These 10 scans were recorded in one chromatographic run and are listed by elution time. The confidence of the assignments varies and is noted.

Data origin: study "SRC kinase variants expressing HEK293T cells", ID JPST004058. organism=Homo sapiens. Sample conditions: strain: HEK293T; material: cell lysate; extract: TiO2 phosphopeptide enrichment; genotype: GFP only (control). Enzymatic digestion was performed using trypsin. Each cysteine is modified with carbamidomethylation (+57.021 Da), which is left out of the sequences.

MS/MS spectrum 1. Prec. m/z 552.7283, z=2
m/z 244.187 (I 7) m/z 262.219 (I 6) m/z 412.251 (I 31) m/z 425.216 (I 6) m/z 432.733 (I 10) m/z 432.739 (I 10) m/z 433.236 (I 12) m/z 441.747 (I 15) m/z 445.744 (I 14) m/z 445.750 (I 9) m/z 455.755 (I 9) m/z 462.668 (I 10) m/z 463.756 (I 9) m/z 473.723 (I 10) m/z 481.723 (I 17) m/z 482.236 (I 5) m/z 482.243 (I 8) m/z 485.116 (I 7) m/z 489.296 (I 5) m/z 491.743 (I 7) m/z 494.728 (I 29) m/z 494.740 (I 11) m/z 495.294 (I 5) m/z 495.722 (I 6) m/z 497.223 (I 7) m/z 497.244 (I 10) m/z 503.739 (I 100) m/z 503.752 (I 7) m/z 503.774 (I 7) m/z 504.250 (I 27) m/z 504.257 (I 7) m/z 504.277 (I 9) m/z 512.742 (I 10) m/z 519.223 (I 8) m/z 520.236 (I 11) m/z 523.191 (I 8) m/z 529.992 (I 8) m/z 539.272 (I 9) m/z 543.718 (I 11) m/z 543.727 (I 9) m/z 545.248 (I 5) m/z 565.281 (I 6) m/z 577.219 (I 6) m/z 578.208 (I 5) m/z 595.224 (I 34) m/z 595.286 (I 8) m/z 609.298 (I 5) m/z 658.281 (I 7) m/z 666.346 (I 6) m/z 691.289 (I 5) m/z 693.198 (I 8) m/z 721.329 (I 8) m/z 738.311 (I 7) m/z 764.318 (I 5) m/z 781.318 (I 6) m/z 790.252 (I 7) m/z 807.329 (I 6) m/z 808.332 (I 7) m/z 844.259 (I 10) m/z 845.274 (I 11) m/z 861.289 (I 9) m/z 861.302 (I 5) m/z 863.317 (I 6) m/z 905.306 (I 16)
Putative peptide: S[Phospho]RSTT[Phospho]PAPK
Conf.: 40%
Alternatives: SRS[Phospho]TT[Phospho]PAPK (25%); S[Phospho]RS[Phospho]TTPAPK (15%); SRST[Phospho]T[Phospho]PAPK (5%)
Labelled peaks (best match): y(4) at 412.251; b(5) at 693.198; b(6) +P at 790.252; b(7) +A at 861.289; y(5)-H3PO4 at 495.294; y(7)-NH3 at 764.318; b(5)-H3PO4 at 595.224; b(7)-NH3 at 844.259; parent-H3PO4 2+ at 503.739; parent-H2O 2+ at 543.727

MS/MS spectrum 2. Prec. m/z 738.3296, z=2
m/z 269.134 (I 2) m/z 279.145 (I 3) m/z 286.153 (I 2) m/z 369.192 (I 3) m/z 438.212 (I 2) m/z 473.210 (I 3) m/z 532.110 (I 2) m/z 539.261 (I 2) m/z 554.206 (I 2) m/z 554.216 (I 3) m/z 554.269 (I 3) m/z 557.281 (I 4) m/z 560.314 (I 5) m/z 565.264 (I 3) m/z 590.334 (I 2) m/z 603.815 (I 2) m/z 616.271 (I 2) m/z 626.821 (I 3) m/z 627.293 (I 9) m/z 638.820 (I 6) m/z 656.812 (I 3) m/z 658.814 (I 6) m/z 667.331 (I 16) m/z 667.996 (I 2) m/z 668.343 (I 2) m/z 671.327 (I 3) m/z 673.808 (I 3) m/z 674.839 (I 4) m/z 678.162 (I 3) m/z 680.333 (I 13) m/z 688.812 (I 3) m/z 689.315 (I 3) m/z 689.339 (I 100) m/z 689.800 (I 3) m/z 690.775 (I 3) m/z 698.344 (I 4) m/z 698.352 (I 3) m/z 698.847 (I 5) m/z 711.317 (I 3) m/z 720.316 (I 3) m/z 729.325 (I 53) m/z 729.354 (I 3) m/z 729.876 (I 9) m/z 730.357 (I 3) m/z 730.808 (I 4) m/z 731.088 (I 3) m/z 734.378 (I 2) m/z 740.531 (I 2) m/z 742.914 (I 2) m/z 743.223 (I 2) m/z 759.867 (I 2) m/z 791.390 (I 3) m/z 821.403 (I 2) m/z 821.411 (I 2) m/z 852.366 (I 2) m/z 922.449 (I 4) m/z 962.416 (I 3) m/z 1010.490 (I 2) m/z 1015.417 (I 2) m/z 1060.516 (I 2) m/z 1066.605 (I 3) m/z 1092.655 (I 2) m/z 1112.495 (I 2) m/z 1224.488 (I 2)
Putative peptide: ERTS[Phospho]TSSSSVQAR
Conf.: 50%
Alternatives: ERT[Phospho]STSSSSVQAR (45%)
Labelled peaks (best match): y(5) at 560.314; y(7) +SS at 734.378; y(8) +S at 821.411; y(9) +T at 922.449; y(12) 2+ +RTS[Phospho] at 673.808; b(2) +ER at 286.153; b(4) +TS[Phospho] at 554.206; b(3)-H2O at 369.192; parent-H3PO4 2+ at 689.339; parent-H2O 2+ at 729.325

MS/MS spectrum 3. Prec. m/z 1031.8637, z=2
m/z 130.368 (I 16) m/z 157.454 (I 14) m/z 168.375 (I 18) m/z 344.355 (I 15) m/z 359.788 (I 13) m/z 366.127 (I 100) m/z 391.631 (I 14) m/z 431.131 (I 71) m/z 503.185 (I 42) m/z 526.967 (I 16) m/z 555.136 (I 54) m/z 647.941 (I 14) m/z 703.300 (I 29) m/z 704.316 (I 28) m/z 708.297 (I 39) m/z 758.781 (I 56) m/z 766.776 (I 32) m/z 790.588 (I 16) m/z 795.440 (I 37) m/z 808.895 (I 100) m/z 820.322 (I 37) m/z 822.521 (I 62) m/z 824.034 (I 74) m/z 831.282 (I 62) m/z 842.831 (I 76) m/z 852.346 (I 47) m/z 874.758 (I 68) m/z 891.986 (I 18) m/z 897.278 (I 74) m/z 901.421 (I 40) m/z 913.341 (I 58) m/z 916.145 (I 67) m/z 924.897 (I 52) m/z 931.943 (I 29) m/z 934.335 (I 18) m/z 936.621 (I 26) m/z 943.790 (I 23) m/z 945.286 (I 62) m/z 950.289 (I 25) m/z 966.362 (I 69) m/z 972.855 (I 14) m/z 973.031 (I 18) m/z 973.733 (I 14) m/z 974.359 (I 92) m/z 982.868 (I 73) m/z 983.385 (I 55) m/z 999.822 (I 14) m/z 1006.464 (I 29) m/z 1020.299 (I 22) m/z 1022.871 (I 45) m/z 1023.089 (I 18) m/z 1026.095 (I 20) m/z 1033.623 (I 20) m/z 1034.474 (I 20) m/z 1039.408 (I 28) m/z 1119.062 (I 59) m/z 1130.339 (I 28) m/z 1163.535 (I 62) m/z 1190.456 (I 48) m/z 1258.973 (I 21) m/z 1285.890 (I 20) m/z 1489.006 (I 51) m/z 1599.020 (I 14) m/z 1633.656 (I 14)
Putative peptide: none found

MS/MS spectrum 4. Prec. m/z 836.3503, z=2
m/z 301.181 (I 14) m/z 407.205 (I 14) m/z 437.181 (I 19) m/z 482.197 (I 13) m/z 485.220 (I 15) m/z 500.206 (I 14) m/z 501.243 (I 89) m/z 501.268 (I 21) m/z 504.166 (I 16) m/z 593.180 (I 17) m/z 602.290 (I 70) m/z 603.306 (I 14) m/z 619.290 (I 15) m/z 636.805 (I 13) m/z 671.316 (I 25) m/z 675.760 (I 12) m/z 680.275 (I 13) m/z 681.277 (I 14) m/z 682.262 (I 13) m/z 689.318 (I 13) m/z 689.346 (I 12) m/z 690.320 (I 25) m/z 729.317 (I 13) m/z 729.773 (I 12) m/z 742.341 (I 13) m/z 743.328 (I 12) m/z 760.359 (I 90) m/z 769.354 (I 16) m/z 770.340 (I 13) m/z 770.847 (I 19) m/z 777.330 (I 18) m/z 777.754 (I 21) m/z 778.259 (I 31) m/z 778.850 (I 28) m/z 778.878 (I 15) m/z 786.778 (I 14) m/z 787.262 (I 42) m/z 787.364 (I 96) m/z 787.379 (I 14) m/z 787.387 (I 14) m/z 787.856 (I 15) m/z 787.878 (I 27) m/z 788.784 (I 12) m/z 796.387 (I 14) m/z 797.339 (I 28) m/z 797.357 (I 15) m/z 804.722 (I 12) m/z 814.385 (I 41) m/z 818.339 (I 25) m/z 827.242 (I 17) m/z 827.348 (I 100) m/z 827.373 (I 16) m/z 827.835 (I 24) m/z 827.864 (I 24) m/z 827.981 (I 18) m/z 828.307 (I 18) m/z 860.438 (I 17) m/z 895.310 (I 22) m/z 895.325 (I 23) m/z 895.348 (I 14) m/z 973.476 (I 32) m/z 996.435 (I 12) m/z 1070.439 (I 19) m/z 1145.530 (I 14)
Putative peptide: QSSGS[Phospho]ATNVASTPDNR
Conf.: 40%
Alternatives: QSSGSAT[Phospho]NVASTPDNR (25%); QSS[Phospho]GSATNVASTPDNR (10%); QS[Phospho]SGSATNVASTPDNR (10%)
Labelled peaks (best match): y(4) at 501.243; y(5) +T at 602.290; y(6) +S at 689.318; y(7) +A at 760.359; y(9) +NV at 973.476; y(6)-H2O at 671.316; y(7)-NH3 at 743.328; b(6)-H3PO4 at 500.206; b(9)-NH3 at 895.325; parent-H3PO4 2+ at 787.364; parent-H2O 2+ at 827.348; parent-NH3 2+ at 827.835

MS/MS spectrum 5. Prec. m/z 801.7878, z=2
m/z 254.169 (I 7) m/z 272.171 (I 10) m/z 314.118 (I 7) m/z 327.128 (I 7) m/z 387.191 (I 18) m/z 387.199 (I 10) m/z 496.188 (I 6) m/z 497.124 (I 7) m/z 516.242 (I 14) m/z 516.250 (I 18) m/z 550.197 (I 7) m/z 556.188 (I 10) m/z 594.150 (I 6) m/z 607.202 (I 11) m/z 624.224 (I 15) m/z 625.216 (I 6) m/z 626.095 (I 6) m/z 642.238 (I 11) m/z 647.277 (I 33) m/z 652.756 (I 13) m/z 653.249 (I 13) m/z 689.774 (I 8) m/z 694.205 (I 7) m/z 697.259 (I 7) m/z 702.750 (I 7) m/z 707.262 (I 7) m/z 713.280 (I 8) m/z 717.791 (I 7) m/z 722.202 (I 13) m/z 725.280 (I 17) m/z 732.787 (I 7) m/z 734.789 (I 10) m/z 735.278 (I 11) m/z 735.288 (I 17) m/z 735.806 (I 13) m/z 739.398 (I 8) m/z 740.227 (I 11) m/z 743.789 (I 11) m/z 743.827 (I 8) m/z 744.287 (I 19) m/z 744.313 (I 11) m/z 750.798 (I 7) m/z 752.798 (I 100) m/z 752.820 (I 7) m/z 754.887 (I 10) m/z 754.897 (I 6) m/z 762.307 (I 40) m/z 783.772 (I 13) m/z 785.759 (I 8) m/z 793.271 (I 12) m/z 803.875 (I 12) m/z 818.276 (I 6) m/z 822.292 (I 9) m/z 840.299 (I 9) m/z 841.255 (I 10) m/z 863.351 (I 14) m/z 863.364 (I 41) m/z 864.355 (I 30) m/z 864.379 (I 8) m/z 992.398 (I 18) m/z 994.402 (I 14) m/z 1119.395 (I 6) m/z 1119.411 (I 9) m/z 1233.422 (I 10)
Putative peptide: EAS[Phospho]ENETDMEDPR
Conf.: 99%
Precursor mass error: +3.6 ppm | Explained intensity: 42%
Labelled peaks: y(2) +PR at 272.171; y(3) +D at 387.199; y(4) +E at 516.242; y(5) +M at 647.277; y(6) +D at 762.307; y(7) +T at 863.351; y(8) +E at 992.398; b(4) at 497.124; b(6) +NE at 740.227; b(7) +T at 841.255; y(6)-H2O at 744.287; y(11)-H3PO4 2+ at 652.756; b(5)-NH3 at 594.150; b(6)-H3PO4 at 642.238; b(6)-H2O at 722.202; b(11)-H3PO4 at 1233.422; parent-H3PO4 2+ at 752.798; parent-NH3 2+ at 793.271

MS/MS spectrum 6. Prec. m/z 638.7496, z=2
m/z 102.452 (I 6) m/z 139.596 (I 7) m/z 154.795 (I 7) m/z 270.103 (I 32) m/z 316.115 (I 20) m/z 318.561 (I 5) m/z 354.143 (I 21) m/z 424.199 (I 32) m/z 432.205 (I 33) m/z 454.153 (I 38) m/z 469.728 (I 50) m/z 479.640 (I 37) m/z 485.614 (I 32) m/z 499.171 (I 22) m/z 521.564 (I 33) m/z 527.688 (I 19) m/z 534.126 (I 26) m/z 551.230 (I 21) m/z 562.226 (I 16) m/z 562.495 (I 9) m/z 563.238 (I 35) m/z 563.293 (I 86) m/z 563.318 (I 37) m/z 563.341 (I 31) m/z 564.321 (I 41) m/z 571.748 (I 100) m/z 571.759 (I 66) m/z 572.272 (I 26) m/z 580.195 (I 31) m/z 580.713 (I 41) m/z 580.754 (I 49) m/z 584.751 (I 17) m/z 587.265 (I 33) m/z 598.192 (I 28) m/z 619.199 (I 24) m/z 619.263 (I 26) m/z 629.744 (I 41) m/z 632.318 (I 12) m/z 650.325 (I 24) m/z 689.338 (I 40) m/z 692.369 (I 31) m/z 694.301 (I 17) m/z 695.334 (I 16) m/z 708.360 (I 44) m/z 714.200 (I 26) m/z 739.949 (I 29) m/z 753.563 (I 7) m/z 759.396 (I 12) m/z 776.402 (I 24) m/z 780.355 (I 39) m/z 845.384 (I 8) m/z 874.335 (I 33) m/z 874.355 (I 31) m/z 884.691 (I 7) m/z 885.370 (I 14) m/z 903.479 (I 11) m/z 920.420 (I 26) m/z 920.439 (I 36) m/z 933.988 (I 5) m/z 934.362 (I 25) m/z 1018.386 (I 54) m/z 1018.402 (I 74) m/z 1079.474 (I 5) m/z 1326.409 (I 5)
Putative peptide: EEGSSGS[Phospho]GPSFR
Conf.: 75%
Alternatives: EEGSS[Phospho]GSGPSFR (20%)
Labelled peaks (best match): y(5) at 563.293; y(8) +SGS[Phospho] at 874.355; y(10) +GS at 1018.402; b(3) +EEG at 316.115; b(7) at 714.200; y(6)-H3PO4 at 632.318; y(7)-H3PO4 at 689.338; y(9)-H3PO4 2+ at 432.205; y(10)-H3PO4 at 920.420; parent-H2O 2+ at 629.744

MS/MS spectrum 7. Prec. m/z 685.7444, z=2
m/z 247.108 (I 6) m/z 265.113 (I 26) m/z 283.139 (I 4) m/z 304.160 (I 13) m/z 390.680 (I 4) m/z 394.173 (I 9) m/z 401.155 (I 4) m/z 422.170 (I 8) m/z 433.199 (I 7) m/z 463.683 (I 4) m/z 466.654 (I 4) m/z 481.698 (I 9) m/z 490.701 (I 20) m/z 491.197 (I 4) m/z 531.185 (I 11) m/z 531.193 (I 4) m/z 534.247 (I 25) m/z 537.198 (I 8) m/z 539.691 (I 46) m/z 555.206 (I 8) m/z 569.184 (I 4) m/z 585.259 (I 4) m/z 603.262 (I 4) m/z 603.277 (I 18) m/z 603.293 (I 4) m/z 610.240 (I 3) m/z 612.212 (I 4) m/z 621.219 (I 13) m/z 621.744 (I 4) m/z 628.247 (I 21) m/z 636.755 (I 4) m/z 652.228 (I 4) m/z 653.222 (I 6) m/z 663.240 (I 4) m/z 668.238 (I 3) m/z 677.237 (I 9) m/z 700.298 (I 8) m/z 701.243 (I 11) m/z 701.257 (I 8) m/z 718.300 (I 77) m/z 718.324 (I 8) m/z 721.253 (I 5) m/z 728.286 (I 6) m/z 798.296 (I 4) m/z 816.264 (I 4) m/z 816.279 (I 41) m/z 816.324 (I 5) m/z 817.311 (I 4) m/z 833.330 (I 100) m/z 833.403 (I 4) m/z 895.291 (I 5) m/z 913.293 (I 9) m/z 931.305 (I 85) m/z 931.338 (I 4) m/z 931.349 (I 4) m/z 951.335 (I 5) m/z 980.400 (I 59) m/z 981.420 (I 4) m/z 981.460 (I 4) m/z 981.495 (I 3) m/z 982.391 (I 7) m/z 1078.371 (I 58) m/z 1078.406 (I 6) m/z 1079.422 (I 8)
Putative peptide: EYFDDS[Phospho]TEER
Conf.: 98%
Precursor mass error: +2.3 ppm | Explained intensity: 75%
Labelled peaks: y(2) +ER at 304.160; y(3) +E at 433.199; y(4) +T at 534.247; y(5) +S[Phospho] at 701.257; y(6) +D at 816.279; y(7) +D at 931.305; y(8) +F at 1078.371; y(8) 2+ at 539.691; y(9) 2+ +Y at 621.219; b(4) at 555.206; y(5)-H3PO4 at 603.277; y(6)-H3PO4 at 718.300; y(7)-H3PO4 at 833.330; y(7)-H2O at 913.293; y(8)-H3PO4 at 980.400; y(8)-H3PO4 2+ at 490.701; y(8)-NH3 2+ at 531.185; y(9)-H2O 2+ at 612.212; b(3)-H2O at 422.170; b(4)-H2O at 537.198; b(5)-H2O at 652.228; a(2) at 265.113; parent-H3PO4 2+ at 636.755; parent-NH3 2+ at 677.237

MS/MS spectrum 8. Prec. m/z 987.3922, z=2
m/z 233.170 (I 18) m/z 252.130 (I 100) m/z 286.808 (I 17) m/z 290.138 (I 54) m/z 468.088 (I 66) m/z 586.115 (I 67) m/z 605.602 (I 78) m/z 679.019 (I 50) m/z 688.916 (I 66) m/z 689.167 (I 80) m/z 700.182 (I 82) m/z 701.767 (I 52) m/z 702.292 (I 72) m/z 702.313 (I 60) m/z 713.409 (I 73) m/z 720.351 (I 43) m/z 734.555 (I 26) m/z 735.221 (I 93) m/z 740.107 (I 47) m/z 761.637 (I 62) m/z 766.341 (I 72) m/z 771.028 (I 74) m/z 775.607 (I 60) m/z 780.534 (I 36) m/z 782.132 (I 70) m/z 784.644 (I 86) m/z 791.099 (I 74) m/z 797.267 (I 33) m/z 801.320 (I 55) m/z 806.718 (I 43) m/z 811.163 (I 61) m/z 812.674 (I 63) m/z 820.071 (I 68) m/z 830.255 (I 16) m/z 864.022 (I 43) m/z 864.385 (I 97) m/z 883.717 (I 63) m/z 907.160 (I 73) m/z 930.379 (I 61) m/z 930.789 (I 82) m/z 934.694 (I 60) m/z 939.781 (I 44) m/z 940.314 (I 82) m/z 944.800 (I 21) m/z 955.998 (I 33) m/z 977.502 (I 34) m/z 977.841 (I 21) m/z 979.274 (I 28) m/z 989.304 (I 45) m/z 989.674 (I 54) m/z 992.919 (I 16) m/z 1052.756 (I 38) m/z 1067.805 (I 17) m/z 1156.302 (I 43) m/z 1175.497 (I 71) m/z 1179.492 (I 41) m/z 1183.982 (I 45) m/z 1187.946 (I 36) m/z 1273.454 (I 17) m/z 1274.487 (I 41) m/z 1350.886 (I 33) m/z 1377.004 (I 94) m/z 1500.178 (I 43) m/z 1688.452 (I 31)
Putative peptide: DSENLAS[Phospho]PSEYPENGER
Conf.: 35%
Alternatives: DS[Phospho]ENLASPSEYPENGER (25%)
Labelled peaks (best match): y(7) at 864.385; b(7) at 797.267; b(11) at 1273.454; b(11)-H3PO4 at 1175.497

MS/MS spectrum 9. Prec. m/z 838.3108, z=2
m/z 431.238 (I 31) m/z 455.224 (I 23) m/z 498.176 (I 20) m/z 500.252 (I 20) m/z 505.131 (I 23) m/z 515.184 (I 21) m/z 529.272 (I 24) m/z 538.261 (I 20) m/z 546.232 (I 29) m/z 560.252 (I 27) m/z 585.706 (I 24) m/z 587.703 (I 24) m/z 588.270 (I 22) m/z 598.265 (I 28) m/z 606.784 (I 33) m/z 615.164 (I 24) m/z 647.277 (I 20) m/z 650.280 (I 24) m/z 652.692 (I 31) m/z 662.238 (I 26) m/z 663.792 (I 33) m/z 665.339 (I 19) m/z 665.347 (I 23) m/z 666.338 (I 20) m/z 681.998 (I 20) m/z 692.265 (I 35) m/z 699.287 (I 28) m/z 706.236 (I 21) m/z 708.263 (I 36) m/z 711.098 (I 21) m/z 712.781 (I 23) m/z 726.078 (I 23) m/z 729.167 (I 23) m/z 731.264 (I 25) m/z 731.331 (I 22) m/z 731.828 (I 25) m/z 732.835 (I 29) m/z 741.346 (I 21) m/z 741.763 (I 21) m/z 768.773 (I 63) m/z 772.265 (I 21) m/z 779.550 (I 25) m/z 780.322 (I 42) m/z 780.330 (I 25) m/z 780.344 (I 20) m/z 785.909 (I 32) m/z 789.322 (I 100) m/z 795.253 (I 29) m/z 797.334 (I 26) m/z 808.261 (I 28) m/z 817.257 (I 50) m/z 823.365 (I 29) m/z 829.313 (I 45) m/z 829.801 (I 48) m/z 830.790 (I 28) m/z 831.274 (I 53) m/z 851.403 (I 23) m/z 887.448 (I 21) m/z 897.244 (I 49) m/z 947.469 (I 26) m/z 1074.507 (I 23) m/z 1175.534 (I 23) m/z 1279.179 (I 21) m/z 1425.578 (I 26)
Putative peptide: YS[Phospho]SSGS[Phospho]PANSFHFK
Conf.: 20%
Alternatives: Y[Phospho]SSSGS[Phospho]PANSFHFK (15%); YSS[Phospho]SGS[Phospho]PANSFHFK (15%); YS[Phospho]S[Phospho]SGSPANSFHFK (10%)
Labelled peaks (best match): y(3) +HFK at 431.238; y(5) +SF at 665.339; y(8) +PAN at 947.469; b(4) at 505.131; b(8) at 897.244; parent-H3PO4 2+ at 789.322; parent-H2O 2+ at 829.313; parent-NH3 2+ at 829.801

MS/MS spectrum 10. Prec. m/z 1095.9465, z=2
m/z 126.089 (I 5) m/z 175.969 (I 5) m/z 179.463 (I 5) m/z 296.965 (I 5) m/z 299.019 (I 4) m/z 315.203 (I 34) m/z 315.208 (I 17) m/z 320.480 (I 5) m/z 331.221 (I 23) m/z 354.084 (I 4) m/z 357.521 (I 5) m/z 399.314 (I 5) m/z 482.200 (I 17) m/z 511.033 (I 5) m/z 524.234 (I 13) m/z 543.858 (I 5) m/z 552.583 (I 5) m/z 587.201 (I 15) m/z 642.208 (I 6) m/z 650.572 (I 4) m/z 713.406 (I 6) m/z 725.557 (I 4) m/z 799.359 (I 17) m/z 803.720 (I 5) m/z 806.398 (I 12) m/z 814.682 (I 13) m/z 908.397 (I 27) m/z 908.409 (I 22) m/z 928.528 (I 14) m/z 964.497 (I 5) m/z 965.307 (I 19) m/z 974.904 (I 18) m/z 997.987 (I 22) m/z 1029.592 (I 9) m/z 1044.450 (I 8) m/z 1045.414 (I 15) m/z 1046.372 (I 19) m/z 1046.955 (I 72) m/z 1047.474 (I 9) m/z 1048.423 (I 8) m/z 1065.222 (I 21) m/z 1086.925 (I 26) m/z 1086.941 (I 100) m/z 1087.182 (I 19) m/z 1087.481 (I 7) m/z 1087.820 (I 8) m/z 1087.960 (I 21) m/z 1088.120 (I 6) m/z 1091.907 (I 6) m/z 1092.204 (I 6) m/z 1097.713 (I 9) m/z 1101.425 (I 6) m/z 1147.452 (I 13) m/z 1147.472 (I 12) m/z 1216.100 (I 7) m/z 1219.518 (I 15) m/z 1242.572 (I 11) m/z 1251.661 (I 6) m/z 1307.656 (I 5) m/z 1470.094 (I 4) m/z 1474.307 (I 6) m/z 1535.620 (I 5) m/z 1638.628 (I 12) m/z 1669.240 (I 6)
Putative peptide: EMDMSPEEVVAS[Phospho]PRAS[Phospho]PAK
Conf.: 90%
Precursor mass error: +0.4 ppm | Explained intensity: 36%
Labelled peaks: y(3) +PAK at 315.203; y(4) +S[Phospho] at 482.200; y(7) +PRA at 806.398; y(11) at 1242.572; y(14) 2+ +PEE at 799.359; y(16) 2+ +MS at 908.397; b(10) at 1147.472; parent-H3PO4 2+ at 1046.955; parent-H2O 2+ at 1086.941